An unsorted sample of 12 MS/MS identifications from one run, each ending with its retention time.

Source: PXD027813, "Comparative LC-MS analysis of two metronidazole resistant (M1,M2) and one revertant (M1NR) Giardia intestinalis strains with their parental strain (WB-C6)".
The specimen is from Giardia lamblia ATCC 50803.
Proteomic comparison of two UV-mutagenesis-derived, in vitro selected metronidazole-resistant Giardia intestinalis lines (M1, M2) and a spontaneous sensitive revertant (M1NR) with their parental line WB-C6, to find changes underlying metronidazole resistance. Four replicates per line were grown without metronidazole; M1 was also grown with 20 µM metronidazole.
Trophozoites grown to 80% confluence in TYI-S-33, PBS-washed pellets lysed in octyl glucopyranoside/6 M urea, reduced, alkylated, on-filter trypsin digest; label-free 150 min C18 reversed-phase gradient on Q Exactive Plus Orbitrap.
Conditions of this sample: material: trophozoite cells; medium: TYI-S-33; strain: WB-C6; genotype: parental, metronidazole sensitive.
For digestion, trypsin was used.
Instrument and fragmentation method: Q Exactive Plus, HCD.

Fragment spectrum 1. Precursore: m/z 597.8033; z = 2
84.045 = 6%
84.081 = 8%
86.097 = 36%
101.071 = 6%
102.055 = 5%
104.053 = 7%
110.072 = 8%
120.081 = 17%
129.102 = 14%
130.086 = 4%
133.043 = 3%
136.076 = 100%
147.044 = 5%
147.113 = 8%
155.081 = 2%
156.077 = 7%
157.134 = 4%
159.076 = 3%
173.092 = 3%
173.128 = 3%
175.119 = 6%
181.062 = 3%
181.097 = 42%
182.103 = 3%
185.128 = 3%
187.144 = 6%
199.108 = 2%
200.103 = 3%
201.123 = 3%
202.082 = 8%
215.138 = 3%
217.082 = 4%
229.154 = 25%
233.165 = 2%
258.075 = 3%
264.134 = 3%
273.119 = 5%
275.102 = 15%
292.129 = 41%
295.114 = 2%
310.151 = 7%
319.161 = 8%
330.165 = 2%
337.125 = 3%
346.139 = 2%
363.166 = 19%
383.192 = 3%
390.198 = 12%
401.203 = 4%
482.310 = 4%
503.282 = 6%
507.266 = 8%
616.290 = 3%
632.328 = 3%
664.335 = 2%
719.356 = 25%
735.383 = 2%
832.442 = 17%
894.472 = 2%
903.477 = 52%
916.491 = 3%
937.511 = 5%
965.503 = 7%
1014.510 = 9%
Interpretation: YQAISELAGDK, probability 0.99
Fragment annotation: immonium E-18 (84.045); immonium K-17 (84.081); immonium L/I (86.097); immonium Q (101.071); immonium E (102.055); y1-18 (129.102); y1-17 (130.086); immonium Y (136.076); y1 (147.113); int AI-28 (157.134); int IS-28 (173.128); int AI (185.128); int QA (200.103); int IS (201.123); int SE (217.082); a2 (264.134); b2-17 (275.102); b2 (292.129); y3 (319.161); int ISE (330.165); b3-17 (346.139); b3 (363.166); y4 (390.198); int AISE (401.203); y5 (503.282); y10-18^2+ (507.266); y6 (632.328); y7 (719.356); y8 (832.442); y9 (903.477); y10-17 (1014.510)
Elution time: 49.4 minutes

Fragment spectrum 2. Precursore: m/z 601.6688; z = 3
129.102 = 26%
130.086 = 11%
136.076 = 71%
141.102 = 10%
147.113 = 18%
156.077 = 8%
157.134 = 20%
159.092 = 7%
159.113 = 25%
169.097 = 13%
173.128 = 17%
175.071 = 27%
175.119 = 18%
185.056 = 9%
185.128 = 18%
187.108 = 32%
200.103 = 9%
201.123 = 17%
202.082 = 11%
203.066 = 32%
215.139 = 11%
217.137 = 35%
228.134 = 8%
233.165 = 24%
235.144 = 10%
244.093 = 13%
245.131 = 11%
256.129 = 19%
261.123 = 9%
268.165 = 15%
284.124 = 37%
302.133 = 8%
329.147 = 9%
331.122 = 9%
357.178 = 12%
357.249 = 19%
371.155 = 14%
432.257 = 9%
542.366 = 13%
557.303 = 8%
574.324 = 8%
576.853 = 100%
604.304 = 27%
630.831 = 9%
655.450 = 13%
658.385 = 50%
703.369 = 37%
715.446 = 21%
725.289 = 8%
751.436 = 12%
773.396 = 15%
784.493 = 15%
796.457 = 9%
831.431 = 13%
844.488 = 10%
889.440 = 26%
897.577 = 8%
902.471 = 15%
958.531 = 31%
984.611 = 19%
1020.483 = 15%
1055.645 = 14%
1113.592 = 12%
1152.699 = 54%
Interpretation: DSVSVYPASIELGKPIK, probability 0.99
Fragment annotation: y1-18 (129.102); y1-17 (130.086); immonium Y (136.076); int PA-28 (141.102); y1 (147.113); int SV-28 (159.113); int PA (169.097); int SI-28 (173.128); a2 (175.071); b2-18 (185.056); int SV (187.108); int SI (201.123); b2 (203.066); int PAS (256.129); int YP (261.123); b3-18 (284.124); b3 (302.133); y3 (357.249); b4-18 (371.155); y5 (542.366); y11^2+ (576.853); y6 (655.450); y12^2+ (658.385); y14^2+ (751.436); y7 (784.493); y16^2+ (844.488); y8 (897.577); y9 (984.611); y10 (1055.645); y11 (1152.699)
Elution time: 70.2 minutes

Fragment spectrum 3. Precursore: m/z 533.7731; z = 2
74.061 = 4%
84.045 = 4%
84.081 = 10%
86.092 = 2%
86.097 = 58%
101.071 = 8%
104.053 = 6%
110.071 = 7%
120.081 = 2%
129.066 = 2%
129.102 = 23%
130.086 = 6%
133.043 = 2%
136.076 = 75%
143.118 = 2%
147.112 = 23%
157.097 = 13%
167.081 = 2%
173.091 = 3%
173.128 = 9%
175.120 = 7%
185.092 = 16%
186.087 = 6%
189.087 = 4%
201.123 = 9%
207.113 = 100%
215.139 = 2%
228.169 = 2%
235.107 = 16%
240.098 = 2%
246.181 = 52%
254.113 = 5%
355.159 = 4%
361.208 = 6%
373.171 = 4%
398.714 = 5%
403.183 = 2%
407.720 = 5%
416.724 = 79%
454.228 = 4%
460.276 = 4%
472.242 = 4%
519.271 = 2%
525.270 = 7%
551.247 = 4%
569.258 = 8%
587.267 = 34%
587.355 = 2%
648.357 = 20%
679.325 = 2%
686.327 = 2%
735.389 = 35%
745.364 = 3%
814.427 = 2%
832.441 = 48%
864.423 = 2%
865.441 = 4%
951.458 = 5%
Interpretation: AYPSSTVDVK, probability 0.99
Fragment annotation: immonium T (74.061); immonium K-17 (84.081); y1-18 (129.102); y1-17 (130.086); immonium Y (136.076); y1 (147.112); int PS-28 (157.097); int PS-18 (167.081); int TV-28 (173.128); int PS (185.092); int ST (189.087); int TV (201.123); a2 (207.113); y2-18 (228.169); b2 (235.107); y2 (246.181); y3 (361.208); int PSST (373.171); int STVD (403.183); y8-18^2+ (407.720); y8^2+ (416.724); y4 (460.276); int PSSTV (472.242); int PSSTVD (587.267); y6 (648.357); y7 (735.389); y8-18 (814.427); y8 (832.441)
Elution time: 31.6 minutes

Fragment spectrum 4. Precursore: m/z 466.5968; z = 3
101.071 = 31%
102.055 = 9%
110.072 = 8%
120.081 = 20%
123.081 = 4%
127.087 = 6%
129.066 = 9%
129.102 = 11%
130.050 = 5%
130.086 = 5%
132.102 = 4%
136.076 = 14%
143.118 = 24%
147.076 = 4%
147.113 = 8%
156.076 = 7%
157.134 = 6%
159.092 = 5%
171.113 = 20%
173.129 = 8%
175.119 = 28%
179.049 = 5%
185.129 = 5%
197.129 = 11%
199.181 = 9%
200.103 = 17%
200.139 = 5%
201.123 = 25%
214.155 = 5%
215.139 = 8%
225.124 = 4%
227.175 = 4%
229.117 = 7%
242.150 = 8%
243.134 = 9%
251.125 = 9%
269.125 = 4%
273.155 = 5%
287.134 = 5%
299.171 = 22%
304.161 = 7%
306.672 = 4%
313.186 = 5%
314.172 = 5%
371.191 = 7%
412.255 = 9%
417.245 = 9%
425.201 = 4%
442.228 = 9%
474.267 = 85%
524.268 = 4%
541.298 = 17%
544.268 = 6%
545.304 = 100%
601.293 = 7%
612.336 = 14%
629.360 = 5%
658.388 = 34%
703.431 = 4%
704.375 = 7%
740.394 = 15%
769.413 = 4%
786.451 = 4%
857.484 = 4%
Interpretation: VAQLEAQIAGLER, probability 0.99
Fragment annotation: immonium Q (101.071); immonium E (102.055); int AG (129.066); a2 (143.118); int IA-28 (157.134); b2 (171.113); y1 (175.119); int IA (185.129); int AQ (200.103); int QL-28 (214.155); int LE-28 (215.139); int LE-18 (225.124); int QL (242.150); int LE (243.134); y5^2+ (273.155); y2-17 (287.134); b3 (299.171); y2 (304.161); int AQL (313.186); int LEA (314.172); int QLE (371.191); b4 (412.255); y3 (417.245); int AQLE (442.228); y4 (474.267); b5-17 (524.268); b5 (541.298); y5 (545.304); b6 (612.336); y6 (658.388); b7 (740.394); y7-17 (769.413); y7 (786.451); y8 (857.484)
Elution time: 70.5 minutes

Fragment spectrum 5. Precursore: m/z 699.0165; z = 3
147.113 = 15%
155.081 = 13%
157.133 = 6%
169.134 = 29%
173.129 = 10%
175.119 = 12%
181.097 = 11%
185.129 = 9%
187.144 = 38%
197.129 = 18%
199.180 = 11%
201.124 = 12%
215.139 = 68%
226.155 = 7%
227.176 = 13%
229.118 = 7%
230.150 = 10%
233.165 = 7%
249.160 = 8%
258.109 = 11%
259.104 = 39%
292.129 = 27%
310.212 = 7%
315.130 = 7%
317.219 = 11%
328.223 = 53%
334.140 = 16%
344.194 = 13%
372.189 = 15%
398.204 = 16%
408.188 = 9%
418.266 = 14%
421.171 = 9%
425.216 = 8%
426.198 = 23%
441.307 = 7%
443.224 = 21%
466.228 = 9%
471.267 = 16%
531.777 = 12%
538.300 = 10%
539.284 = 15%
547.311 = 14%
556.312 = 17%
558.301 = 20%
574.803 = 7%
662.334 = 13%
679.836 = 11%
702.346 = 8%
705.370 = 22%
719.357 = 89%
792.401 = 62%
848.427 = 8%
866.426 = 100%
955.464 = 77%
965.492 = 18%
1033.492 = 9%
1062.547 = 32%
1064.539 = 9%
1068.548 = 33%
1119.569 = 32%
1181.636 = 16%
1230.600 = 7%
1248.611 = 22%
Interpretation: SGNLALYQEGPVFGDETGIK, probability 0.99
Fragment annotation: y1 (147.113); int GP (155.081); int LA-28 (157.133); int PV-28 (169.134); int LA (185.129); int PV (197.129); y4-17^2+ (201.124); int QE (258.109); b3 (259.104); int YQ (292.129); int QEG (315.130); y3 (317.219); a4 (344.194); b4 (372.189); y4 (418.266); int YQE (421.171); b5-18 (425.216); b5-17 (426.198); b5 (443.224); y10^2+ (531.777); b6-18 (538.300); b6-17 (539.284); y5 (547.311); b6 (556.312); y6 (662.334); y13-18^2+ (679.836); b7-17 (702.346); y7 (719.357); y8 (866.426); y9 (965.492); b10 (1033.492); y10 (1062.547); y11 (1119.569); y12-18 (1230.600); y12 (1248.611)
Elution time: 83.2 minutes

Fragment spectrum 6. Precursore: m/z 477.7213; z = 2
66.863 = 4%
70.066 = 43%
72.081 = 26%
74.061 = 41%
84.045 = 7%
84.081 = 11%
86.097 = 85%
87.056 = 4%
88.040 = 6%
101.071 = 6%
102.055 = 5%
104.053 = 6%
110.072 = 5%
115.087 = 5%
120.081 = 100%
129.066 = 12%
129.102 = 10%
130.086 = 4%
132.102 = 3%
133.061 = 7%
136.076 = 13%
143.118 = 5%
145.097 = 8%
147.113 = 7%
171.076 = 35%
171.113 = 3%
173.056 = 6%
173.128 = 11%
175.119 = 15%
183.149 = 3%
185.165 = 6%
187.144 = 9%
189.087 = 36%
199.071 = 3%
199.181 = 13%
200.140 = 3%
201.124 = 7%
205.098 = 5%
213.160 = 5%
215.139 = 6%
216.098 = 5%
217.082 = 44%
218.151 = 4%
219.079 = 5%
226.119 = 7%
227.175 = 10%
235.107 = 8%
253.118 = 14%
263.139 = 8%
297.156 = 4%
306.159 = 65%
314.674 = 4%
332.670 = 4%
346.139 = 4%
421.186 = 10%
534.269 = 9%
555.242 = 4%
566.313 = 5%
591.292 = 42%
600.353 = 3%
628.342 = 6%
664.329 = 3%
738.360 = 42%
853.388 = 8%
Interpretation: TDFGLDMR, probability 0.99
Fragment annotation: a1 (74.061); immonium L/I (86.097); immonium D (88.040); immonium M (104.053); immonium F (120.081); int GL-28 (143.118); int GL (171.113); y1 (175.119); a2 (189.087); b2-18 (199.071); int FG (205.098); b2 (217.082); y2 (306.159); b3-18 (346.139); y3 (421.186); y4 (534.269); y5 (591.292); y6 (738.360); y7 (853.388)
Elution time: 60.0 minutes

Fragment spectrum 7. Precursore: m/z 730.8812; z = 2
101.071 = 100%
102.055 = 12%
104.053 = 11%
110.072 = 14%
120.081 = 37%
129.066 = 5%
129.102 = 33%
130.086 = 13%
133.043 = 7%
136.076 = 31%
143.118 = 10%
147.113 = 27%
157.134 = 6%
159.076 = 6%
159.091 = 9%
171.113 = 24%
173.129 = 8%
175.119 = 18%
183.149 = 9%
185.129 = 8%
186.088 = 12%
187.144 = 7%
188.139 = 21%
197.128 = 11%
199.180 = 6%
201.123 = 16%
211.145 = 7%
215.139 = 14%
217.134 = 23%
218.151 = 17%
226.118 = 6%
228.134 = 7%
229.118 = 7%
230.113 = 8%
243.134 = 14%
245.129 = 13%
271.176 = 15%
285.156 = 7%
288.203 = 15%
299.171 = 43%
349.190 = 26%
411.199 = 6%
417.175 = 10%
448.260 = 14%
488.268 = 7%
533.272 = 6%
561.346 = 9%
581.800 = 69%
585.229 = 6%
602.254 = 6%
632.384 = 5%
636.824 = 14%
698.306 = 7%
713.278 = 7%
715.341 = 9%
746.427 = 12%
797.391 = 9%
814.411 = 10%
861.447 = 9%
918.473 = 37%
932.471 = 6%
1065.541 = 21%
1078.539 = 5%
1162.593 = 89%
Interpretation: IGQPFGDNALVMAK, probability 0.99
Fragment annotation: immonium Q (101.071); immonium M (104.053); immonium F (120.081); y1-18 (129.102); y1-17 (130.086); a2 (143.118); y1 (147.113); int AL-28 (157.134); b2 (171.113); int AL (185.129); int GQ (186.088); y2-17 (201.123); int PF-28 (217.134); y2 (218.151); int QP (226.118); int PF (245.129); a3 (271.176); b3 (299.171); y3 (349.190); int PFGD (417.175); y4 (448.260); y10^2+ (533.272); y5 (561.346); y11^2+ (581.800); int PFGDNA (602.254); y6 (632.384); y12-18^2+ (636.824); b7 (715.341); y7 (746.427); y8 (861.447); y9 (918.473); y10 (1065.541); y11 (1162.593)
Elution time: 70.7 minutes

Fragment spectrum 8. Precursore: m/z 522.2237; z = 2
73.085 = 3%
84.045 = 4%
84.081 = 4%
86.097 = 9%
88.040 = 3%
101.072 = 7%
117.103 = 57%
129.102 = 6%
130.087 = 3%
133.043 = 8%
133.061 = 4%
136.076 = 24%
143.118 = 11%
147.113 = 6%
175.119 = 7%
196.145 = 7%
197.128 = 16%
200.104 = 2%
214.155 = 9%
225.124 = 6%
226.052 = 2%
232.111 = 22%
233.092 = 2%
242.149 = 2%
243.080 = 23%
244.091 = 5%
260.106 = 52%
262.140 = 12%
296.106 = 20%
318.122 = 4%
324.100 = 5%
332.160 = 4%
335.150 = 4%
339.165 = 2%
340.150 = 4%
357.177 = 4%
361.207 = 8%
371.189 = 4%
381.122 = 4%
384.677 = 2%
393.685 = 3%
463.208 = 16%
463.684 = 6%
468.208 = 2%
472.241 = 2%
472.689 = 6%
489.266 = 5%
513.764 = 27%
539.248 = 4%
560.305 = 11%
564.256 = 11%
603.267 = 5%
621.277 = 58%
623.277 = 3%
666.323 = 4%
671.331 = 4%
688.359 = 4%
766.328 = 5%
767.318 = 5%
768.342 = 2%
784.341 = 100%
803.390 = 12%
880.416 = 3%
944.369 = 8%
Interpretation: VC(+57.02)YGTGAC(+57.02)R, probability 0.99
Fragment annotation: immonium C(cam) (133.043); immonium Y (136.076); y1 (175.119); b2 (260.106); int C(+57.02)Y-28 (296.106); y2-17 (318.122); int C(+57.02)Y (324.100); y2 (335.150); int C(+57.02)YG (381.122); y4 (463.208); y8-18^2+ (463.684); y8^2+ (472.689); y5 (564.256); y6-18 (603.267); y6 (621.277); y7-18 (766.328); y7-17 (767.318); y7 (784.341); y8 (944.369)
Likely co-fragmented peptide: QLDQAQVDK, charge 2, m/z 522.77; its peaks: y1 (147.113); b2 (242.149); y2 (262.140); b3 (357.177); y3 (361.207); y4 (489.266); y5 (560.305); y6 (688.359); y7 (803.390)
Elution time: 19.3 minutes

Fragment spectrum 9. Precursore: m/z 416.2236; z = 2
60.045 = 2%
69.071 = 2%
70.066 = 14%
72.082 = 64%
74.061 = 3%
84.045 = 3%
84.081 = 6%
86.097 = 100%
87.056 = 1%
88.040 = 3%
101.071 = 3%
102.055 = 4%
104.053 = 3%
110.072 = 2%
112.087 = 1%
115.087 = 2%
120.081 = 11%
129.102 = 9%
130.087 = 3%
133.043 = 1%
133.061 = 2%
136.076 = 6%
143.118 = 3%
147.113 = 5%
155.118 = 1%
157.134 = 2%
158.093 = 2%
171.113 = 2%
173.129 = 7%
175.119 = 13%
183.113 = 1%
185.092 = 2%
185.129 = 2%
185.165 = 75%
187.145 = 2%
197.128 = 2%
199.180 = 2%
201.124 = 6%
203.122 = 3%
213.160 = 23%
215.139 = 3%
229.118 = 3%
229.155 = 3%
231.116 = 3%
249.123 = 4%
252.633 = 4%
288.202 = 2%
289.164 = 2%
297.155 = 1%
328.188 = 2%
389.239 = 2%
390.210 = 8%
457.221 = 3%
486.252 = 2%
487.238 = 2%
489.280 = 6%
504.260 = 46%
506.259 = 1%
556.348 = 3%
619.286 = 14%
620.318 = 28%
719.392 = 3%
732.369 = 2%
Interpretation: VIDPTMR, probability 0.85
Fragment annotation: immonium P (70.066); immonium V (72.082); immonium T (74.061); immonium L/I (86.097); immonium D (88.040); immonium M (104.053); immonium R-17 (112.087); y1-17 (158.093); y1 (175.119); a2 (185.165); int ID-28 (201.124); b2 (213.160); int ID (229.118); y4^2+ (252.633); b3 (328.188); y4-18 (486.252); y4-17 (487.238); y4 (504.260); y5 (619.286); y6 (732.369)
Likely co-fragmented peptide: IVMVTGGR, charge 2, m/z 416.74; its peaks: y3 (289.164); y4 (390.210); y5 (489.280); y6 (620.318)
Elution time: 30.9 minutes

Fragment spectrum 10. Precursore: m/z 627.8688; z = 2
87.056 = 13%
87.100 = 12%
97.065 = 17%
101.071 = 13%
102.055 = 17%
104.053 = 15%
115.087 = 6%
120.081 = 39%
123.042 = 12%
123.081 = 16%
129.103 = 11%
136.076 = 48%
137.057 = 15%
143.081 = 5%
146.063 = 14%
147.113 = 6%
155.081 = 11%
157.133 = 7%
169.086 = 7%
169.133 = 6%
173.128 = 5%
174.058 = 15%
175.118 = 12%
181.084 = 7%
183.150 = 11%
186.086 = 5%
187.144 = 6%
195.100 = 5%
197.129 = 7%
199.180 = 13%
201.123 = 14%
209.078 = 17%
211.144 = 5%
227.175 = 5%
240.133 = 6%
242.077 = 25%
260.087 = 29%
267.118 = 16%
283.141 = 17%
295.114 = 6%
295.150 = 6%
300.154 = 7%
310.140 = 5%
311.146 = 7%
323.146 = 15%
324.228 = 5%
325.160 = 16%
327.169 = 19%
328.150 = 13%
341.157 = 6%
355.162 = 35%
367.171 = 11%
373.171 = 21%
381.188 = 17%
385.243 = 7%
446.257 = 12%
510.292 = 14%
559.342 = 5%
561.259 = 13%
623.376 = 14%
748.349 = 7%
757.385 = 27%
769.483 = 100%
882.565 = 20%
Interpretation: DGSLLPIIDALK, probability 0.99
Fragment annotation: y1-18 (129.103); y1 (147.113); b3-18 (242.077); b3 (260.087); int IDA (300.154); int LLP (324.228); b4-18 (355.162); b4 (373.171); y7^2+ (385.243); y4 (446.257); int PIIDA (510.292); y5 (559.342); int PIIDAL (623.376); y7 (769.483); y8 (882.565)
Elution time: 106.8 minutes

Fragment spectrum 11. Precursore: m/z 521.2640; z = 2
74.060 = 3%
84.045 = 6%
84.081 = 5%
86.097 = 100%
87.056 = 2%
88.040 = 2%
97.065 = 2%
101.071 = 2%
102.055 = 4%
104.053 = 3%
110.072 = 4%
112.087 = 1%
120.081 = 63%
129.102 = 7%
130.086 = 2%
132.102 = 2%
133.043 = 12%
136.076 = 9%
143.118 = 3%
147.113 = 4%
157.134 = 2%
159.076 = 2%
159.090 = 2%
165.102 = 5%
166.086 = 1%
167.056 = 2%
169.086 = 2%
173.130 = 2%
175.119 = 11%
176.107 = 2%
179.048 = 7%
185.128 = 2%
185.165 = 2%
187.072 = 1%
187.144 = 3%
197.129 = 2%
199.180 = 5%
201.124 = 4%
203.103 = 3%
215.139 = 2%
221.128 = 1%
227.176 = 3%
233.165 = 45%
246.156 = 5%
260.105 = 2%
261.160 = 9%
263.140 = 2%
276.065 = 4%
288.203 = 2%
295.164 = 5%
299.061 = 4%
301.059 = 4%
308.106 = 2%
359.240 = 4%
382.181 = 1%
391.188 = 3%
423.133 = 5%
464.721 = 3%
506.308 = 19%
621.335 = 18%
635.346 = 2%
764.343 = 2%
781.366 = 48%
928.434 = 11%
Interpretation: LFC(+57.02)DFLAR, probability 0.99
Fragment annotation: immonium L/I (86.097); immonium D (88.040); immonium R-17 (112.087); immonium F (120.081); immonium C(cam) (133.043); int LA-28 (157.134); y1 (175.119); int LA (185.128); a2 (233.165); y2 (246.156); b2 (261.160); int C(+57.02)D (276.065); int FC(+57.02) (308.106); y3 (359.240); y6-18^2+ (382.181); y6^2+ (391.188); int FC(+57.02)D (423.133); y7^2+ (464.721); y4 (506.308); y5 (621.335); y6-17 (764.343); y6 (781.366); y7 (928.434)
Elution time: 77.7 minutes

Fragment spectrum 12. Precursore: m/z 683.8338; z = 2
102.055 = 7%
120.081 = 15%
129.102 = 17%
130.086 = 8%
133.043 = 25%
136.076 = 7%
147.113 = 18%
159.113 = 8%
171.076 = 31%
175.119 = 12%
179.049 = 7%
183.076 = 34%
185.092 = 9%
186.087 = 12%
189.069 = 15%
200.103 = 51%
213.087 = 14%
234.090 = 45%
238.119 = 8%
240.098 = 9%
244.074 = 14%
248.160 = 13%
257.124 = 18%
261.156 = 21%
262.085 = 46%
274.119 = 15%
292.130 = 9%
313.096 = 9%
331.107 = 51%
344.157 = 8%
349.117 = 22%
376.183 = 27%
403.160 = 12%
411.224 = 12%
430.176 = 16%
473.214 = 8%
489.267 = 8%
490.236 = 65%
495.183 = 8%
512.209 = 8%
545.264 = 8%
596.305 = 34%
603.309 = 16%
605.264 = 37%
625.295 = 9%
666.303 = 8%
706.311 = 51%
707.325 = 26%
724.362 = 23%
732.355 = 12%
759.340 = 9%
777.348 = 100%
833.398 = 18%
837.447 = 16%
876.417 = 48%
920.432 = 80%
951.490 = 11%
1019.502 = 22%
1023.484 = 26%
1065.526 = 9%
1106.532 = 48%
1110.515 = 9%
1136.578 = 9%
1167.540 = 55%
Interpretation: ETANNLQGQYTK, probability 0.99
Fragment annotation: a1 (102.055); y1-18 (129.102); y1-17 (130.086); immonium Y (136.076); y1 (147.113); b2-18 (213.087); y2 (248.160); y3 (411.224); b5-18 (512.209); y5 (596.305); b6-18 (625.295); y6 (724.362); y7 (837.447); y8 (951.490); y9 (1065.526); y10 (1136.578)
Elution time: 28.6 minutes